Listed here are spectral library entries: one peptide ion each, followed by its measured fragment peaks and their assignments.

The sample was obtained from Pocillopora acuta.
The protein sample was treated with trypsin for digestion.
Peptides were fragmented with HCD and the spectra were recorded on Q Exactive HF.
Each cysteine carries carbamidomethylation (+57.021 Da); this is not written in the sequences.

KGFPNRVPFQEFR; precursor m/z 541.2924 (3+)
* 120.0808,"71" "imm(F)"
* 129.1021,"58"
* 130.0863,"6"
* 136.0755,"21"
* 147.1124,"10"
* 169.0969,"6" "b2-NH3"
* 175.1188,"19" "y1"
* 185.1642,"11"
* 186.1236,"6" "b2"
* 201.1236,"6"
* 204.1339,"9"
* 237.1342,"7"
* 304.1208,"12"
* 321.1738,"5"
* 322.1866,"19" "y2"
* 488.2830,"14"
* 535.6117,"8" "prec-NH3+++"
* 579.2894,"5" "y4"
* 590.2897,"6"
* 599.3149,"6"
* 609.3088,"7"
* 634.3636,"5"
* 636.8296,"7" "y10-NH3++"
* 641.3374,"5"
* 645.3394,"61" "y10++"
* 659.3505,"7"
* 703.3807,"10"
* 709.3824,"5"
* 717.3897,"10"
* 718.8741,"21" "y11++"
* 727.3787,"5"
* 747.3848,"100" "y12++"
* 752.3730,"7"
* 758.4183,"16"
* 779.3990,"9"
* 823.4100,"19" "y6"
* 864.4543,"6"
* 905.4753,"6"
* 968.4781,"5"
* 1172.5720,"6"
Certainty: 0.99

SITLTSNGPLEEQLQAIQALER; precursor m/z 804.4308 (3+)
* 173.1285,"40" "a2"
* 175.1190,"22" "y1"
* 187.1438,"12" "int(IT-CO)"
* 197.1287,"7" "int(IT-H2O)"
* 201.1234,"33" "b2"
* 215.1388,"13" "int(IT)"
* 240.0977,"10" "int(EQ-H2O)"
* 241.0795,"7"
* 242.1496,"11" "int(QL)"
* 258.1081,"9" "int(EQ)"
* 284.1601,"27" "b3-H2O"
* 302.1705,"27" "b3"
* 304.1617,"16" "y2"
* 313.1872,"9" "int(LQA)"
* 397.2462,"15" "b4-H2O"
* 417.2456,"15" "y3"
* 455.7578,"8" "y8-H2O++"
* 488.2827,"36" "y4"
* 498.2949,"7" "b5-H2O"
* 516.3056,"9" "b5"
* 599.3145,"10" "y5-NH3"
* 616.3420,"61" "y5"
* 654.3074,"8"
* 699.3423,"7"
* 729.4257,"66" "y6"
* 767.3989,"7"
* 774.3976,"7" "b8"
* 777.4297,"8"
* 800.4625,"100" "y7"
* 855.4531,"8"
* 911.4986,"17" "y8-NH3"
* 928.5207,"100" "y8"
* 984.5223,"9"
* 1041.6052,"50" "y9"
* 1078.5546,"9"
* 1097.5851,"10"
* 1152.6298,"8" "y10-NH3"
* 1169.6652,"19" "y10"
* 1298.7050,"20" "y11"
* 1427.7484,"10" "y12"
Certainty: 0.99

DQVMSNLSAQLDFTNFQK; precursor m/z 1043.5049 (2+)
* 147.1128,"34" "y1"
* 175.1191,"49"
* 195.0878,"26"
* 201.1230,"31"
* 213.1234,"50"
* 229.1177,"27"
* 244.0926,"100" "b2"
* 244.1648,"36"
* 263.1064,"32"
* 292.1656,"30"
* 304.1163,"35"
* 329.1928,"77"
* 343.1612,"67" "b3"
* 757.3990,"32"
* 784.3976,"30" "y6"
* 882.4390,"30"
* 899.4215,"31" "y7"
* 969.4733,"50"
* 976.4818,"27"
* 988.4918,"28"
* 1010.9885,"26"
* 1011.4897,"51"
* 1012.5142,"41" "y8"
* 1061.0281,"71"
* 1095.5458,"25"
* 1118.5405,"73"
* 1140.5536,"26" "y9"
* 1162.5765,"27"
* 1174.5957,"26"
* 1175.0857,"80"
* 1211.6051,"34" "y10"
* 1224.6100,"56"
* 1289.1393,"36"
* 1298.6450,"54" "y11"
* 1353.6594,"46"
* 1409.1840,"36"
* 1409.6544,"36"
* 1417.6958,"58"
* 1418.6230,"33"
* 1612.8207,"39" "y14"
Certainty: 0.90

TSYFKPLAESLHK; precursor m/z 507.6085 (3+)
* 110.0716,"24" "imm(H)"
* 116.0709,"11"
* 120.0810,"28" "imm(F)"
* 129.1024,"100" "y1-H2O"
* 130.0867,"10" "y1-NH3"
* 136.0757,"38" "imm(Y)"
* 143.0816,"10"
* 147.1127,"16" "y1"
* 161.0921,"39" "a2"
* 175.1185,"6"
* 186.1234,"8"
* 187.1442,"13"
* 189.0869,"22" "b2"
* 208.8587,"6"
* 223.1074,"9" "int(SY-CO)"
* 251.1023,"7" "int(SY)"
* 266.1609,"6" "y2-H2O"
* 276.1708,"19" "int(FK)"
* 283.1436,"12"
* 284.1725,"11" "y2"
* 304.1165,"4"
* 447.7567,"10" "y8++"
* 484.2876,"7" "y4"
* 511.8045,"12" "y9++"
* 593.3251,"5"
* 613.3314,"7" "y5"
* 666.8703,"7" "y11++"
* 684.3674,"13" "y6"
* 685.3624,"5"
* 710.3867,"8" "y12++"
* 730.3961,"5"
* 748.3990,"8"
* 766.4003,"5"
* 793.4100,"6"
* 794.4000,"7"
* 797.4468,"5" "y7"
* 801.4483,"9"
* 876.4932,"11" "y8-H2O"
* 894.5046,"68" "y8"
* 1022.6046,"6" "y9"
Certainty: 0.99